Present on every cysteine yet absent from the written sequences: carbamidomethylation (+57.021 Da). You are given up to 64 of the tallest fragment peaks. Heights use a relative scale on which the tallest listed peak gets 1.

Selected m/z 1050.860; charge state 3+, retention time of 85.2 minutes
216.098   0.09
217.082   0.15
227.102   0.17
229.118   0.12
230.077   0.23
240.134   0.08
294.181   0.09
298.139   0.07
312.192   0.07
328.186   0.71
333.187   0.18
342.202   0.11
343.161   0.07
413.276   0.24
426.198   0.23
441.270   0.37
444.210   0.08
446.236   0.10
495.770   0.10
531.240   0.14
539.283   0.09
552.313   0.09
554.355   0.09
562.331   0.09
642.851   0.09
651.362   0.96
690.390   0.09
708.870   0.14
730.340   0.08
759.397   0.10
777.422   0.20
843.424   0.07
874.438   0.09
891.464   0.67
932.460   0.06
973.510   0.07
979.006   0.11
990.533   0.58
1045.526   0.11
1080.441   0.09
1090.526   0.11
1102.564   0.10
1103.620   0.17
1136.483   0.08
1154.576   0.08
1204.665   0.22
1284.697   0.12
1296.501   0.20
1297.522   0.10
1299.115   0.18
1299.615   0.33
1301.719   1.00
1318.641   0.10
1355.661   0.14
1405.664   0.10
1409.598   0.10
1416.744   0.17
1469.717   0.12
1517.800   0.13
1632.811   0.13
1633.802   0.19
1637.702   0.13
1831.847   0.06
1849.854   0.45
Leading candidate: LVDIICEKMSESLDTDPTLVNSQTKGTR
Conf.: very high
Runners-up: none
Mods: only the fixed ones | Monoisotopic mass: 3149.5584 Da | Matched intensity: 81% | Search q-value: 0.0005 | Neutral mass: 3149.558 Da | Residues the ladder does not order: L1-V2, C6-E7, S10-E11, T24-K25, G26-R28
What each peak is: {"216.098": "int(SQ)", "217.082": "int(SE)", "229.118": "int(DI)", "294.181": "int(PTL-H2O)", "312.192": "int(PTL)", "328.186": "b3+", "333.187": "y3+", "342.202": "int(DII)", "413.276": "a4+", "441.270": "b4+", "446.236": "y8++", "495.770": "y9++", "552.313": "y10++", "554.355": "b5+", "562.331": "y5+", "642.851": "y12-NH3++", "651.362": "y12++", "690.390": "y6+", "708.870": "y13++", "759.397": "y14++", "777.422": "y7+", "843.424": "b7+", "874.438": "y8-NH3+", "891.464": "y8+", "973.510": "y9-NH3+", "990.533": "y9+", "1090.526": "y20++", "1102.564": "b9+", "1103.620": "y10+", "1154.576": "y21++", "1204.665": "y11+", "1284.697": "y12-NH3+", "1299.115": "y23++", "1299.615": "y23++ M+1", "1301.719": "y12+", "1318.641": "b11+", "1355.661": "y24++", "1405.664": "b12+", "1416.744": "y13+", "1469.717": "y26++", "1517.800": "y14+", "1632.811": "y15+", "1633.802": "y15+ M+1", "1831.847": "b16-H2O+", "1849.854": "b16+"}

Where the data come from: Species listed for the study: Homo sapiens and Doryteuthis pealeii. The study examines how extensive ADAR-mediated RNA editing (protein recoding) in the squid Doryteuthis pealeii reshapes the proteome, covering protein abundance, stability, subcellular localization, post-translational modifications and enzyme activity. It uses multi-protease abundance proteomics, phosphoproteomics and solvent-shift assays, with follow-up functional work on edited variants of the E3 ligase MARCHF5. Proteins were proteolysed with trypsin. Mass spectrometer Orbitrap Exploris 480, fragmentation HCD.